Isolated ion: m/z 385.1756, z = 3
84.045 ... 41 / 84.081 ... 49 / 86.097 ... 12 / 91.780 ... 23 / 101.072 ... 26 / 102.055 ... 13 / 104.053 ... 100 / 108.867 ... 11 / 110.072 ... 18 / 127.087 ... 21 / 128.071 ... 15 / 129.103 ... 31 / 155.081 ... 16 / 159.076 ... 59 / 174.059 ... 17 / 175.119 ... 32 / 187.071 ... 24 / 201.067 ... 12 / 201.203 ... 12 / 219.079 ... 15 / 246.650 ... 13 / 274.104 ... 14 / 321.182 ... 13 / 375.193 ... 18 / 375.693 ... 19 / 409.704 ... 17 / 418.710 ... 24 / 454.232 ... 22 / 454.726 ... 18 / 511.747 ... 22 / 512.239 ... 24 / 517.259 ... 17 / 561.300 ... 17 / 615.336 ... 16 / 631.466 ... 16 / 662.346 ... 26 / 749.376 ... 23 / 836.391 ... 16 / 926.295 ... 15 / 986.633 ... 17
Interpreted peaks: 561.300 -> y4, 662.346 -> y5, 749.376 -> y6, 375.193 -> y6^2, 418.710 -> y7^2, 454.232 -> y8^2, 511.747 -> y9^2, 129.103 -> y1-H2O, 409.704 -> y7-H2O^2, 219.079 -> a2, 274.104 -> int(DAS), 84.045 -> imm E-H2O, 84.081 -> imm K-NH3, 102.055 -> imm E, 104.053 -> imm M
Top candidate: MDASSTEERK, 99%
Modified residues: none; Chemical formula: C44H76N14O20S; Theoretical neutral mass: 1152.5081 Da; Source protein: Secretagogin (Scgn, Q91WD9); Observed mass: 1152.505 Da

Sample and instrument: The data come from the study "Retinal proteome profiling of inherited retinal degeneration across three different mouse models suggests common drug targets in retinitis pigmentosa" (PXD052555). Sampled organism(s): Mus musculus. The digestion used trypsin. Note that the data were acquired on Q Exactive with HCD fragmentation.